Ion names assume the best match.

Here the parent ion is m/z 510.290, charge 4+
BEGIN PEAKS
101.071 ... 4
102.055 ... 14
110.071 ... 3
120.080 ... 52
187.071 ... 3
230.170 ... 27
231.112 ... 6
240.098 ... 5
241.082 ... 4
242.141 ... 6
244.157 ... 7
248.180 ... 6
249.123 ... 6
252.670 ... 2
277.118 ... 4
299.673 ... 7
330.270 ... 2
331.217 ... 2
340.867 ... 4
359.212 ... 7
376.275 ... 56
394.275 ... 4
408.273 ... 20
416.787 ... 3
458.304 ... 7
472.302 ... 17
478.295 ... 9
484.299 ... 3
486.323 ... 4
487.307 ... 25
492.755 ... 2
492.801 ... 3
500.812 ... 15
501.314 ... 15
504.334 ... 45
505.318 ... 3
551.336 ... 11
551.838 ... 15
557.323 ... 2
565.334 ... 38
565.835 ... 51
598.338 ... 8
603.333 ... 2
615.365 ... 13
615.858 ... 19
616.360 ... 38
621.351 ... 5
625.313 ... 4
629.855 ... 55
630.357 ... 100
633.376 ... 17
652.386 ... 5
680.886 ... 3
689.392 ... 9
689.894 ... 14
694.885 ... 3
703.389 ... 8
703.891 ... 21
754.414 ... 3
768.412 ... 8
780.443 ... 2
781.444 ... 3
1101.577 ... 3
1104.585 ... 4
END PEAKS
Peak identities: 101.071 [immonium Q] | 102.055 [immonium E] | 120.080 [immonium F] | 187.071 [int. GE] | 230.170 [cleaved tag] | 244.157 [y2-NH3++] | 249.123 [int. EF-CO] | 252.670 [y2++] | 277.118 [int. EF] | 331.217 [a1] | 359.212 [b1] | 376.275 [y1] | 408.273 [b3++] | 472.302 [b4++] | 486.323 [y2-H2O] | 487.307 [y2-NH3] | 500.812 [b5++] | 501.314 [b5++ 13C] | 504.334 [y2] | 565.334 [b6++] | 565.835 [b6++ 13C] | 615.365 [y3-H2O] | 629.855 [b7++] | 633.376 [y3] | 703.389 [b8++] | 780.443 [y4]
Interpretation: [+229.1629]-EVK[+229.1629]QGEEFEQK[+229.1629]
Reliability: 0.99
Mods: a TMT 6/10/11-plex tag on the N-terminus, a TMT 6/10/11-plex tag on K3 and a TMT 6/10/11-plex tag on K11 | Elemental formula: C82[13C]12H151N18[15N]3O28 | Theoretical neutral mass: 2037.1351 Da | Bonds covered: 9 of 10 | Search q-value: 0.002 | Protein match: Adenylate kinase isoenzyme 1 (Ak1, Q9R0Y5) | Position in protein: 98-108 | Species: Mus musculus | Stretches of unproven order: V2-K3

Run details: The sample was obtained from Mus musculus. The sample: strain: C57BL/6J; material: quadriceps muscle; extract: TiO2 phosphopeptide enrichment (acetyl-lysine flow-through); sex: female; mixed groups: young, aged, aged + Corylin, pooled reference. Cleavage enzyme: trypsin. Spectrometer: Orbitrap Fusion Lumos.